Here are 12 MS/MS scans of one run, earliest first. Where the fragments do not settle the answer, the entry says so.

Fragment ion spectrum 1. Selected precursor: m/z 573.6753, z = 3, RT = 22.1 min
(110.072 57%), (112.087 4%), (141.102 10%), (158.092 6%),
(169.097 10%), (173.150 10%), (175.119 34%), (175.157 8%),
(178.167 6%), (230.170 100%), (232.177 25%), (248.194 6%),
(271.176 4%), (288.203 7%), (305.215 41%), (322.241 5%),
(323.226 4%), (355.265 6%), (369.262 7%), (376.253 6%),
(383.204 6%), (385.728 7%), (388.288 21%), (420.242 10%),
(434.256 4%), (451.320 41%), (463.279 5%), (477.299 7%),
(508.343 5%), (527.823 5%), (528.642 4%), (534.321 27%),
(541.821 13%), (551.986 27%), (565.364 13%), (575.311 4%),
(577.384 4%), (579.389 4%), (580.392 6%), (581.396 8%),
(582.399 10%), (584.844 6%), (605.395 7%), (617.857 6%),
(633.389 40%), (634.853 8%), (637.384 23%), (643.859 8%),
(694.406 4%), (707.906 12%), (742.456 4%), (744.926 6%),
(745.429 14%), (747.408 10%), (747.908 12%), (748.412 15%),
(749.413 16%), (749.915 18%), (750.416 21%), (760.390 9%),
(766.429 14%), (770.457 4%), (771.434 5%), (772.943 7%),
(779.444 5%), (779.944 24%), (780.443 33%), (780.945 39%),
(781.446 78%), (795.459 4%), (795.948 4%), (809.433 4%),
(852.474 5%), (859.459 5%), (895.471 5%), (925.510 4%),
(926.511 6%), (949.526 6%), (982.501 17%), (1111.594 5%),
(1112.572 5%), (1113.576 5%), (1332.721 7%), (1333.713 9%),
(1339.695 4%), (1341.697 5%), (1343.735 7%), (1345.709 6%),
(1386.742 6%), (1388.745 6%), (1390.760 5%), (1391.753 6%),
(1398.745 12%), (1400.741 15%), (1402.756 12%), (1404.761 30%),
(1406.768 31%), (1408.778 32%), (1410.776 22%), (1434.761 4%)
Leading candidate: [TMTpro]-K[TMTpro]SEEGEK[TMTpro]
ID confidence: leaning
Measured neutral mass: 1718.004 Da
Identified fragments:
cleaved tag: 305.215
b_1++: 369.262
y_1: 451.320
b_3++: 477.299
b_4++: 541.821
b_6++: 634.853
y_3: 637.384
y_4-H2O: 748.412
y_4: 766.429
y_5: 895.471
y_6: 982.501

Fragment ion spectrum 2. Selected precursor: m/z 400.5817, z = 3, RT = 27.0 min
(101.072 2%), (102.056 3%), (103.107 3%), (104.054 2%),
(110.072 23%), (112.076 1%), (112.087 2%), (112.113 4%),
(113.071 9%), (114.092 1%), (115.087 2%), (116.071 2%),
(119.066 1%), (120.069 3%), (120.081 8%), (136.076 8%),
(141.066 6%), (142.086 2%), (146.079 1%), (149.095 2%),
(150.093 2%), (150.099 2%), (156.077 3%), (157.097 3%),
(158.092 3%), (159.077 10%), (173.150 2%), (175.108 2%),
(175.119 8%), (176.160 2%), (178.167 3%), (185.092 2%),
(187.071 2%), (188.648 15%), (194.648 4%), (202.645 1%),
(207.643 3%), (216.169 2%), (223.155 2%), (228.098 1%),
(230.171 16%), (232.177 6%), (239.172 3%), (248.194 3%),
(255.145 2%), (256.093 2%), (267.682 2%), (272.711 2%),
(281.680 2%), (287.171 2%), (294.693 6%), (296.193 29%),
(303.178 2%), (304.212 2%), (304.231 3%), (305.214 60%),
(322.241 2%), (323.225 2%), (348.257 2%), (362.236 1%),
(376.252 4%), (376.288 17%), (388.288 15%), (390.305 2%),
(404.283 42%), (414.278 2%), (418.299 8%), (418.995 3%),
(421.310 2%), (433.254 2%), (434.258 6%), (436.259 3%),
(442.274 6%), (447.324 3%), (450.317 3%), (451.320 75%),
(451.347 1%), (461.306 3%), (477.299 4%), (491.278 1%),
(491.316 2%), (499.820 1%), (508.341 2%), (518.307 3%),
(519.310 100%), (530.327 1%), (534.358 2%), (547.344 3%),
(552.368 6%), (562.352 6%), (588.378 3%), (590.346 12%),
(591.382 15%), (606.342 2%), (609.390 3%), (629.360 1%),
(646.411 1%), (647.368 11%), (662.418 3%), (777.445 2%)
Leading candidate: none found
Measured neutral mass: 1198.723 Da

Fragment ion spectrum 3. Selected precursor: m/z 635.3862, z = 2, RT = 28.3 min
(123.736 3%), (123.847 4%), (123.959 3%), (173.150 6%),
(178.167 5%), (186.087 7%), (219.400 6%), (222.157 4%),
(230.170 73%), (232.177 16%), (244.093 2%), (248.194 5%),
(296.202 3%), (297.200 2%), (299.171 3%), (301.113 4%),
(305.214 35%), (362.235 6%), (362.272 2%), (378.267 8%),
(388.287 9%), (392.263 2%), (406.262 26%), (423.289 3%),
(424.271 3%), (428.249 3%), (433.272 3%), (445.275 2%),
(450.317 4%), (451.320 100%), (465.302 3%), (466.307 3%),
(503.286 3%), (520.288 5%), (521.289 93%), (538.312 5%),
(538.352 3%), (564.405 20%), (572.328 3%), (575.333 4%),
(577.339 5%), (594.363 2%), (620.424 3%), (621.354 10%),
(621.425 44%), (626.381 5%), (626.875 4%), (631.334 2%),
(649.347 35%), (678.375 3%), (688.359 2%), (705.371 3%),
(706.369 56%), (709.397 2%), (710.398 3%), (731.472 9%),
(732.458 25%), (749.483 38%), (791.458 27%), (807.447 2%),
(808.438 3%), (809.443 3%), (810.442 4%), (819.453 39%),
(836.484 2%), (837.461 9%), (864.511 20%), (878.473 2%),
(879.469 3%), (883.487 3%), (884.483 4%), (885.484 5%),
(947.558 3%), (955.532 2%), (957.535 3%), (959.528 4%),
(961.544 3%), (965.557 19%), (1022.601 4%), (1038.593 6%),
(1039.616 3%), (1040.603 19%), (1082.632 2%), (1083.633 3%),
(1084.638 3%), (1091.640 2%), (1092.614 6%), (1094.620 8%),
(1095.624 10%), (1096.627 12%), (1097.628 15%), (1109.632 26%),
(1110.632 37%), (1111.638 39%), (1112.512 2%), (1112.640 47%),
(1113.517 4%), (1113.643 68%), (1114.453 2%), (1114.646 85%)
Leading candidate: none found
Measured neutral mass: 1268.758 Da

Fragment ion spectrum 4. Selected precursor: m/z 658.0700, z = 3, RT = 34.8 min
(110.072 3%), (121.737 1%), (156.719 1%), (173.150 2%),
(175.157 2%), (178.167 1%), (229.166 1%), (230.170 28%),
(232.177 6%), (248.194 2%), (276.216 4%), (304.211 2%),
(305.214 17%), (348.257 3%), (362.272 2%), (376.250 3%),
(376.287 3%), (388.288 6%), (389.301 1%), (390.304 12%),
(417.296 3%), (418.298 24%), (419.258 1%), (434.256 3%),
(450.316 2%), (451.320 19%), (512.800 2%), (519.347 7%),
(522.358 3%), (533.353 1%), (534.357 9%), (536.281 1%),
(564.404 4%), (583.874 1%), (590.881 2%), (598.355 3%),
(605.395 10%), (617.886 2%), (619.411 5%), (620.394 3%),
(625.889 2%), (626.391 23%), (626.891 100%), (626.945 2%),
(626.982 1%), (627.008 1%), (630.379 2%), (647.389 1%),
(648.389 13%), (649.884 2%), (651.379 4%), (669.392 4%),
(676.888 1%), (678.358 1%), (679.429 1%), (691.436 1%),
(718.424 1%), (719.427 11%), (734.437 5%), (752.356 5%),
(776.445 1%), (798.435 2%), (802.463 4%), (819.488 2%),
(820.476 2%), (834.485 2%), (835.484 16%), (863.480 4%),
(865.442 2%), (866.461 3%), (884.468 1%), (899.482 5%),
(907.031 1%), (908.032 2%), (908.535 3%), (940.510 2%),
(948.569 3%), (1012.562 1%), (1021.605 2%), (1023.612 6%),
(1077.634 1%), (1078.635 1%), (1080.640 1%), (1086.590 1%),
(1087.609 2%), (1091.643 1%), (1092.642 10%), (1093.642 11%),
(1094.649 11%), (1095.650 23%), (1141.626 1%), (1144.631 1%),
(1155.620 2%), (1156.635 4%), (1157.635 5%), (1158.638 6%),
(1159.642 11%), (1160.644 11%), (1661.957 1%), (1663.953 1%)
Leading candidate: [TMTpro]-EIAESSK[TMTpro]PAK[TMTpro]
ID confidence: doubtful
Measured neutral mass: 1971.188 Da
Identified fragments:
cleaved tag: 305.214
b_1: 434.256
y_1: 451.320
a_2: 519.347
y_2: 522.358
y_3: 619.411
y_7-NH3++: 669.392

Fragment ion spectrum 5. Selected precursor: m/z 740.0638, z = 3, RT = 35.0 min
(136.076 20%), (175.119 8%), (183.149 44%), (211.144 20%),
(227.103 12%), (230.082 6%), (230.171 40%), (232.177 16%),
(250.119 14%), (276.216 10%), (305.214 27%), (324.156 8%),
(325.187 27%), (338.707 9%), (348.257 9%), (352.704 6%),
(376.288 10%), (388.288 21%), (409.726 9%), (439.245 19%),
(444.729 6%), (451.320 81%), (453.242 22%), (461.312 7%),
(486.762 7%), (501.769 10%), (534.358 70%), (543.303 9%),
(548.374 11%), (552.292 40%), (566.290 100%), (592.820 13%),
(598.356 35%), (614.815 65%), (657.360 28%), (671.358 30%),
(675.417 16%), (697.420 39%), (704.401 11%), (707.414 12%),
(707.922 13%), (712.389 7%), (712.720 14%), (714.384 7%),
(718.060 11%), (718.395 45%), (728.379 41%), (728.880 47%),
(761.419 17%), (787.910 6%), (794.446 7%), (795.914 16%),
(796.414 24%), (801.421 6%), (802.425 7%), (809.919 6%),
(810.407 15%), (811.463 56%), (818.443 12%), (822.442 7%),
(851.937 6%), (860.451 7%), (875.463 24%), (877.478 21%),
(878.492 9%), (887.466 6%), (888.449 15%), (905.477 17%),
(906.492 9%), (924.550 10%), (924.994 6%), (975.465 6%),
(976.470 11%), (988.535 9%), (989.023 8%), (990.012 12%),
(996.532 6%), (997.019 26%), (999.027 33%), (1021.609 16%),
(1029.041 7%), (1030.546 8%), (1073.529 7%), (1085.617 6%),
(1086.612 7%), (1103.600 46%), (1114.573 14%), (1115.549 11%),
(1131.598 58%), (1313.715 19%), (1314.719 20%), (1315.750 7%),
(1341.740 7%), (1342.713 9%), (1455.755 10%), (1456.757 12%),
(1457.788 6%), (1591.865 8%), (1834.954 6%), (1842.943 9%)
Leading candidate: [TMTpro]-C[Carbamidomethyl]MK[TMTpro]STPSVC[Carbamidomethyl]LDRR
ID confidence: tentative
Measured neutral mass: 2217.170 Da
Identified fragments:
y_1: 175.119
y_6++: 409.726
y_7-NH3++: 444.729
y_7++: 453.242
y_8++: 501.769
y_9++: 552.292
b_6++: 657.360
y_6-NH3: 801.421
y_6: 818.443
y_12++: 877.478
y_7-H2O: 887.466
y_7-NH3: 888.449
y_7: 905.477
b_6: 1313.715
b_6 M+1: 1314.719

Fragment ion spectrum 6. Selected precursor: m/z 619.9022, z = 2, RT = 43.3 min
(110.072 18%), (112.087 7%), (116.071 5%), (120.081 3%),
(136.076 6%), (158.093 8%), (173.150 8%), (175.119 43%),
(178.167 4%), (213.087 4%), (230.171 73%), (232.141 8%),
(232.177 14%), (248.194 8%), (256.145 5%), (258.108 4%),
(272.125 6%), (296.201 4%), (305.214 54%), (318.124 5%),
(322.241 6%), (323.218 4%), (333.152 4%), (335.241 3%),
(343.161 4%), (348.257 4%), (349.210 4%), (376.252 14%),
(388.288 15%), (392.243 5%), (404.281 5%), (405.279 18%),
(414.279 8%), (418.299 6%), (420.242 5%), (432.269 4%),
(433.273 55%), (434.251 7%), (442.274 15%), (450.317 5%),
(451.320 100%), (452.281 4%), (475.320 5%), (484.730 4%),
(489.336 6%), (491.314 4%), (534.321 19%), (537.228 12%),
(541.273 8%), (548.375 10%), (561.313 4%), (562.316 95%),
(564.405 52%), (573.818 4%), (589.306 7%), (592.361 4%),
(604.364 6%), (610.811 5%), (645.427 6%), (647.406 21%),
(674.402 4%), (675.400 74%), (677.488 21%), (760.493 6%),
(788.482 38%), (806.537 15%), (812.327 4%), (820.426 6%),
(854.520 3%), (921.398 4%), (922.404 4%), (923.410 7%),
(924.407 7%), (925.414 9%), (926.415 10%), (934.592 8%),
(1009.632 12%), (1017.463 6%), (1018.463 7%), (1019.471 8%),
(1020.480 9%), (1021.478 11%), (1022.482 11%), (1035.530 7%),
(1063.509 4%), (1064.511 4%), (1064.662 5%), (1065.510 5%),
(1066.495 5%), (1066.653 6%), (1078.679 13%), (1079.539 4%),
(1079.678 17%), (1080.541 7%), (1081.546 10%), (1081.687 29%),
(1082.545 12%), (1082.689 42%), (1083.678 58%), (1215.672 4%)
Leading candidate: unassigned
Measured neutral mass: 1237.790 Da

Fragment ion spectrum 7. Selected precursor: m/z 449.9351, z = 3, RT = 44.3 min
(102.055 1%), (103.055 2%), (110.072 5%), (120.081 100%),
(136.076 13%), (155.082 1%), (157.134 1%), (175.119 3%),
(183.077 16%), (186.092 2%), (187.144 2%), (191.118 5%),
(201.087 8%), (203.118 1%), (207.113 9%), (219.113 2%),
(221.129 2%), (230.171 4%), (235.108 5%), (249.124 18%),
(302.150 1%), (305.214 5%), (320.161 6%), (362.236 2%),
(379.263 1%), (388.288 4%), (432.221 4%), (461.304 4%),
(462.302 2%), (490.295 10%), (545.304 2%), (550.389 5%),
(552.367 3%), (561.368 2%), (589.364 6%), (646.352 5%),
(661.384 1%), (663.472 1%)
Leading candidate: [TMTpro]-NAVITEIQR
ID confidence: leaning
Measured neutral mass: 1346.783 Da
Identified fragments:
imm(E): 102.055
y_1: 175.119
cleaved tag: 305.214
a_2: 462.302
b_2: 490.295
y_4: 545.304
a_3: 561.368
b_3: 589.364
y_5: 646.352

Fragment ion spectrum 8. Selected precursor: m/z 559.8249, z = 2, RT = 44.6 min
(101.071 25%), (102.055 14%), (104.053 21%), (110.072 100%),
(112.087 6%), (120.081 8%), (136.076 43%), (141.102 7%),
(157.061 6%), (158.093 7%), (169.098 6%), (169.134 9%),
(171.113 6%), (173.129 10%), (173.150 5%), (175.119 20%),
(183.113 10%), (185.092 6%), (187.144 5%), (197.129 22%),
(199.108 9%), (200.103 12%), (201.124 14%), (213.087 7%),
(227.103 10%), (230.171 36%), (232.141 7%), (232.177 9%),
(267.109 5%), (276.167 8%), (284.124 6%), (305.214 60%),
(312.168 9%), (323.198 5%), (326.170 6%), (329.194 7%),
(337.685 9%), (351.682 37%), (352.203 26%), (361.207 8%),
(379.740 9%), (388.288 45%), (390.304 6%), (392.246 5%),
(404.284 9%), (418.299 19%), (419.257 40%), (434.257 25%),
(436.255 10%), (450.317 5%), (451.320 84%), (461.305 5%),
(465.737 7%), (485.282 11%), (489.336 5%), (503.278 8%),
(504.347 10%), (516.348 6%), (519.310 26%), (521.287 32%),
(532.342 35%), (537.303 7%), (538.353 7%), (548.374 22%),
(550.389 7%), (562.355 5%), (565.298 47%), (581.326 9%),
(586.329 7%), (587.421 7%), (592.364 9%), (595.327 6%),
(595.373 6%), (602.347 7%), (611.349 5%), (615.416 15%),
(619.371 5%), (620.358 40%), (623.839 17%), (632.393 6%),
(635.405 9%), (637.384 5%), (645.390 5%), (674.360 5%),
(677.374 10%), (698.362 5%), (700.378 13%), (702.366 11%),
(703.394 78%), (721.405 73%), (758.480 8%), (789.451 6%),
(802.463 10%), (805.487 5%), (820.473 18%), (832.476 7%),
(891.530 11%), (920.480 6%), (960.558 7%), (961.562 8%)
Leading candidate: [TMTpro]-ESVGLPGR
ID confidence: fairly confident
Calculated monoisotopic mass: 1117.6416 Da | Measured neutral mass: 1117.635 Da | Stretches of unproven order: none
Identified fragments:
imm(E): 102.055
imm(R-NH3): 112.087
y_1-NH3: 158.093
y_1: 175.119
y_2: 232.141
cleaved tag: 305.214
y_3-NH3: 312.168
y_3: 329.194
b_1: 434.257
b_2-H2O: 503.278
b_2: 521.287
a_3: 592.364
b_3-H2O: 602.347
b_3: 620.358
b_4: 677.374

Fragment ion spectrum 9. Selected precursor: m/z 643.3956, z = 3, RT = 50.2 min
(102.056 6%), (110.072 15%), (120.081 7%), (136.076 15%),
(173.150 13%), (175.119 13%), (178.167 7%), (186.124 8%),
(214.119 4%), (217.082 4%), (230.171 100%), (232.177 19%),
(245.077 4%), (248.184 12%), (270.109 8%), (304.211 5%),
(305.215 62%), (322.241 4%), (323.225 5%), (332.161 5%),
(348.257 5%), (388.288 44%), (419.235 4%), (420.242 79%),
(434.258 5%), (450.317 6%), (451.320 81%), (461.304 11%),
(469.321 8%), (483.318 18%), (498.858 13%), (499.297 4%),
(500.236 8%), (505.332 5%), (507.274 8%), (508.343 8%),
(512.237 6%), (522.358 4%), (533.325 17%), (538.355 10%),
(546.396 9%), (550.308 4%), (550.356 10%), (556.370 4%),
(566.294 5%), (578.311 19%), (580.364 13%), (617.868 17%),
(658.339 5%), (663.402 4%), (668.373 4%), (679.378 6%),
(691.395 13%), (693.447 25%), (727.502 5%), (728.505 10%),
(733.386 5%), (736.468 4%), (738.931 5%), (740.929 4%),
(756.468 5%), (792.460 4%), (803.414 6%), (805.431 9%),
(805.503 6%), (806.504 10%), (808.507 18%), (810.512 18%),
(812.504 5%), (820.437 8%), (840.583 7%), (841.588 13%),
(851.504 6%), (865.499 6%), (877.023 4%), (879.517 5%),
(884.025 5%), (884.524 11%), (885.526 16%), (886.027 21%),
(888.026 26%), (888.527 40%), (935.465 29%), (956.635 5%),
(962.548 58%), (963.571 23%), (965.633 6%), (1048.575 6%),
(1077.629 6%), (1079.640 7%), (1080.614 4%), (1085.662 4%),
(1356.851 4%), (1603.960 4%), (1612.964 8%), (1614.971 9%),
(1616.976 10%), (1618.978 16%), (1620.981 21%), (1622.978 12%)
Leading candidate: [TMTpro]-DLK[TMTpro]PGDLEK[TMTpro] as its M+1 isotope
ID confidence: fairly confident
Calculated monoisotopic mass: 1926.1608 Da | Measured neutral mass: 1927.165 Da (M+1 peak) | Stretches of unproven order: G5-D6
Identified fragments:
imm(E): 102.056
internal PGD: 270.109
cleaved tag: 305.215
b_1: 420.242
y_1: 451.320
b_3++: 483.318
a_2: 505.332
internal PGDLE: 512.237
b_2: 533.325
y_2: 580.364
b_6++: 617.868
y_3: 693.447
b_8++: 738.931
y_5: 865.499
y_6: 962.548
b_3: 965.633

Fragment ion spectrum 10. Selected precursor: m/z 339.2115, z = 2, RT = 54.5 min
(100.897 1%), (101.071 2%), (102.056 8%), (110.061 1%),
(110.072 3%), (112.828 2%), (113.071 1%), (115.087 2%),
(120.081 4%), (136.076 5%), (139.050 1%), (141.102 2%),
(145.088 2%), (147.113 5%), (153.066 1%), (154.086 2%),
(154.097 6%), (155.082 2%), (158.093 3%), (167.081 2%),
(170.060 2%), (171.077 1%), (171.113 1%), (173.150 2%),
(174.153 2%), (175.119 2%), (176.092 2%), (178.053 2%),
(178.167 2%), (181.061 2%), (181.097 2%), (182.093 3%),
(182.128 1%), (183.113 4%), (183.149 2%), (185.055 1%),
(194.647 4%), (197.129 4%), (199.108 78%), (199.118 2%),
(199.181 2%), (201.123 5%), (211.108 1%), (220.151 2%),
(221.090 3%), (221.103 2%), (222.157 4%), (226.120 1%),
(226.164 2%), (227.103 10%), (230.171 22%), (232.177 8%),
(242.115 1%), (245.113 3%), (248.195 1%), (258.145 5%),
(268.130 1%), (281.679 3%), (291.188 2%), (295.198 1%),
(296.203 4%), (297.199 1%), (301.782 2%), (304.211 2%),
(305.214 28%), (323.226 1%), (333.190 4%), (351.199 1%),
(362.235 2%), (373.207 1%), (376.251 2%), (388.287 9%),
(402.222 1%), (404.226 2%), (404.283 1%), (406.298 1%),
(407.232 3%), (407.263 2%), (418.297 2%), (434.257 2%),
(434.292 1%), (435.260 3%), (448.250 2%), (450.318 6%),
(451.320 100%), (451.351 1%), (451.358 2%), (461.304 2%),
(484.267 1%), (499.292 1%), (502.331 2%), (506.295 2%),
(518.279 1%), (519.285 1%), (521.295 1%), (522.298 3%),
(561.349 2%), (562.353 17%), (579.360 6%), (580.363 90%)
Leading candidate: unknown
Measured neutral mass: 676.408 Da

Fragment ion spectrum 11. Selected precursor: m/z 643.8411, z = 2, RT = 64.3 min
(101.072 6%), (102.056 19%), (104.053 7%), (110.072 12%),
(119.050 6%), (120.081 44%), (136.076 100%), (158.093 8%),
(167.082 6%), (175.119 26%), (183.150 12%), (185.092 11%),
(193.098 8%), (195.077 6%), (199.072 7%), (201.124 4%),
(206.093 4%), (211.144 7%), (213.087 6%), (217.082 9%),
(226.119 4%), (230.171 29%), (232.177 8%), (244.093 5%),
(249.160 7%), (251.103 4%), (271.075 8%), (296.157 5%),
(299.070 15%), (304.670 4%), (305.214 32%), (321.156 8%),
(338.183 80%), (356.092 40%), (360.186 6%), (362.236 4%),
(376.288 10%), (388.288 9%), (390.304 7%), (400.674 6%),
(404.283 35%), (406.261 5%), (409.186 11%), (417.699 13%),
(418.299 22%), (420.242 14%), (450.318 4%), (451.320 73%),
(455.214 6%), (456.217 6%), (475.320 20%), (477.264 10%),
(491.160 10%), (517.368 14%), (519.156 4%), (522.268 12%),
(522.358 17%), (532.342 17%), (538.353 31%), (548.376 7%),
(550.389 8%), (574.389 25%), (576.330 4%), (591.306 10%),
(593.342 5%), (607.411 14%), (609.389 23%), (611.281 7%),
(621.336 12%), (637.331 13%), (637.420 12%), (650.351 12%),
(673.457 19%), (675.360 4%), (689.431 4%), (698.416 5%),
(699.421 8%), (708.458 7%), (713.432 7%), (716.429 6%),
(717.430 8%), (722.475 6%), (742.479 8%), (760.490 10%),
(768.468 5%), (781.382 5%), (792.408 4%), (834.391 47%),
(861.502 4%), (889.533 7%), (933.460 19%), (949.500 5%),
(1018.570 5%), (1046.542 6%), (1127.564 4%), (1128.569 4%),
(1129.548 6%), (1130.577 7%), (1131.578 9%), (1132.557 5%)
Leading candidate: not identified
Measured neutral mass: 1285.668 Da

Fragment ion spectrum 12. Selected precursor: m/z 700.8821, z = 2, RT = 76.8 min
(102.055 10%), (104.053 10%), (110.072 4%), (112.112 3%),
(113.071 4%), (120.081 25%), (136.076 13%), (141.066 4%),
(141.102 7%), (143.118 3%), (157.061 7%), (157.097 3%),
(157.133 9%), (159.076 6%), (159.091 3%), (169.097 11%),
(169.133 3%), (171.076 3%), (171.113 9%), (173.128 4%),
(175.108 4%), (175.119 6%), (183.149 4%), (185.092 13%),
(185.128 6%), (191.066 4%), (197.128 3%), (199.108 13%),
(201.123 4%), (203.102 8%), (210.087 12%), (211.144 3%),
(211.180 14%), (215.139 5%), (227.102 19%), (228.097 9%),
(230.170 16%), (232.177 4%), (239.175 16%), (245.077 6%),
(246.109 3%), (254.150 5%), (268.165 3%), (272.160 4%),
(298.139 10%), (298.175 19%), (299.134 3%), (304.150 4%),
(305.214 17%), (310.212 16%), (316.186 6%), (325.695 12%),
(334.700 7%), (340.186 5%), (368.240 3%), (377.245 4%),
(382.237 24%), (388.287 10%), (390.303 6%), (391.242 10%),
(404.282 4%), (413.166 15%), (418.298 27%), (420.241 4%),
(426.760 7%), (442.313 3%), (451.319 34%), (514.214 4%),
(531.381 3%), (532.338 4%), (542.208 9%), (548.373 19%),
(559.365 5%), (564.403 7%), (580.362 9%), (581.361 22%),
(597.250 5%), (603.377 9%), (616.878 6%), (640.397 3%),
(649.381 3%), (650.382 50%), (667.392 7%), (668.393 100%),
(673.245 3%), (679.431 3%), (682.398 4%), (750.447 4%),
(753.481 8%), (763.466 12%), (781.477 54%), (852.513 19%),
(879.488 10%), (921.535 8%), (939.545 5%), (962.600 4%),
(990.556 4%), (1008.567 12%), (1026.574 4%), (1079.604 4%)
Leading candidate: no reliable match
Measured neutral mass: 1399.750 Da

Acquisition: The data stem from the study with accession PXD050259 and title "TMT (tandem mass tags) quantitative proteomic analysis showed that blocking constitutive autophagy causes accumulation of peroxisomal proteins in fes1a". Organism: Arabidopsis thaliana. Experimental condition: material: seedlings; medium: MS solid medium. Protease for the digest: trypsin. Tandem mass spectra were obtained on Q Exactive HF by means of HCD fragmentation.